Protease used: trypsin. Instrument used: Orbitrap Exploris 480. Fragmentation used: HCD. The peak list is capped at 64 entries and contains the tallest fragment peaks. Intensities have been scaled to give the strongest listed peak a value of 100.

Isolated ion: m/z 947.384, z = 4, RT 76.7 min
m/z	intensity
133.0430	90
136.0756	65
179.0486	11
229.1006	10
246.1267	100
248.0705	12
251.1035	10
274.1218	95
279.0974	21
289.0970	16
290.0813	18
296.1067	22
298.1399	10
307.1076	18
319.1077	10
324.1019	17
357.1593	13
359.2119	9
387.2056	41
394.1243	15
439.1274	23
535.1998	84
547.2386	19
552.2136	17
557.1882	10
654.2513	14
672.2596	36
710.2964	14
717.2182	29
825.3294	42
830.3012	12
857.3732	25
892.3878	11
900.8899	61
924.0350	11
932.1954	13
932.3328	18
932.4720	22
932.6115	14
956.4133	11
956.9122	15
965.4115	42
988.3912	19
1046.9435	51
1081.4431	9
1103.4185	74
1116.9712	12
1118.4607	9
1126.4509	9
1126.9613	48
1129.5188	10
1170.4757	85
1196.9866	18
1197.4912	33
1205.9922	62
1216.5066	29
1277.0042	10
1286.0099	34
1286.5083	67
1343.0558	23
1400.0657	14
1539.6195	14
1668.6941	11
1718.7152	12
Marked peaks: a2 246.1267 | b2 274.1218 | a1 133.0430 | y20^2 1170.4757 | y4 535.1998 | b8 1103.4185 | y22^2+i 1286.5083 | imm(Y) 136.0756 | y21^2 1205.9922 | y16^2 900.8899 | y18^2 1046.9435 | y19^2 1126.9613 | y17^2 965.4115 | b6 825.3294 | b3 387.2056 | y5 672.2596 | y22^2 1286.0099 | y21-NH3^2 1197.4912 | b9 1216.5066 | y15^2 857.3732 | internal C(cam)YD 439.1274 | internal C(cam)Y-CO 296.1067 | internal YD 279.0974 | b7 988.3912 | b4 547.2386 | y2-NH3 290.0813 | y21-H2O^2 1196.9866 | y2 307.1076 | internal C(cam)Y 324.1019 | internal IC(cam)YD 552.2136 | y2-H2O 289.0970 | y17-H2O^2+i 956.9122 | internal DYD 394.1243 | b5 710.2964 | y24^2 1400.0657 | internal PMQ 357.1593 | internal SC(cam) 248.0705 | y17-H2O^2 956.4133 | y1 179.0486 | y22-H2O^2 1277.0042 | internal PM 229.1006 | internal YD-CO 251.1035 | internal C(cam)AS 319.1077 | internal YDYD 557.1882 | a3 359.2119 | y9 1126.4509
Top candidate: C(cam)LIC(cam)YDYDLC(cam)ASC(cam)YESGATTTRHTTDHPMQC(cam)
Match confidence: 99%
Mods: carbamidomethylation on C1, carbamidomethylation on C4, carbamidomethylation on C10, carbamidomethylation on C13 and carbamidomethylation on C31 | Chemical formula: C154H232N44O56S6 | Explained intensity: 86% | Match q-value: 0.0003 | Termini: one end was not made by the enzyme | Order not fixed by the main ion series: C1-L2, G17-R22, H23-D26, P28-M29